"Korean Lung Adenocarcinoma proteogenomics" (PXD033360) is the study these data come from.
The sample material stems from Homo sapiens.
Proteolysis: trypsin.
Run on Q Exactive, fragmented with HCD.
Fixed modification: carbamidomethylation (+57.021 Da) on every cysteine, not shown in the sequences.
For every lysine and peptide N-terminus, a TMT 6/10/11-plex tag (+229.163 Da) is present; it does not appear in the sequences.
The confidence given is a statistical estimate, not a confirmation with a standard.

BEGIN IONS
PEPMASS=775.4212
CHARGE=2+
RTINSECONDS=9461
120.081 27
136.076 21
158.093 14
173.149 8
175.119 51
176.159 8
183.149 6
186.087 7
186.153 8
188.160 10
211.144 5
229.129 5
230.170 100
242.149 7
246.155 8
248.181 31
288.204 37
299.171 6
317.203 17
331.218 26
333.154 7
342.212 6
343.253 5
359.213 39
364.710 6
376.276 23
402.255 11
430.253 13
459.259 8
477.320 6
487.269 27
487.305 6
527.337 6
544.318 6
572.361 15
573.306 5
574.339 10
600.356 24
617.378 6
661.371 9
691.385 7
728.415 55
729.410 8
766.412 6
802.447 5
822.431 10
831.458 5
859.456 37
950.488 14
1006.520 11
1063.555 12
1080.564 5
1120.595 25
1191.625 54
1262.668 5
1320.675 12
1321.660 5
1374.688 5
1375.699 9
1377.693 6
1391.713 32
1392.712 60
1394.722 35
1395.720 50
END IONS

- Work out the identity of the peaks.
  175.12 = y1; 246.16 = y2; 487.31 = y4; 544.32 = y5; 691.39 = y6; 822.43 = y7; 950.49 = y8; 1120.60 = y10; 359.21 = b1; 430.25 = b2; 487.27 = b3; 600.36 = b4; 728.42 = b5; 859.46 = b6; 1006.52 = b7; 1063.56 = b8; 1191.63 = b9; 1375.70 = b11; 158.09 = y1-NH3; 229.13 = y2-NH3; 342.21 = y3-NH3; 331.22 = a1; 402.26 = a2; 572.36 = a4; 831.46 = a6; 766.41 = p-H2O 2+; 186.09 = internal GQ; 242.15 = internal LQ; 299.17 = internal GLQ; 333.15 = internal FGQ; 120.08 = imm. F; 230.17 = whole tag

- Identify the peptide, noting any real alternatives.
  EAGLQMFGQLAR (0.99)

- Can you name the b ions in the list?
  b1, b2, b3, b4, b5, b6, b7, b8, b9 and b11.

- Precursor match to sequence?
  Referenced to the computed m/z of 775.4215, the error is -0.4 ppm.

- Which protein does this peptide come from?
  Ubiquitin conjugation factor E4 A (UBE4A, Q14139), residues 833 to 844.

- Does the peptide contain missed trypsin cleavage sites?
  Zero.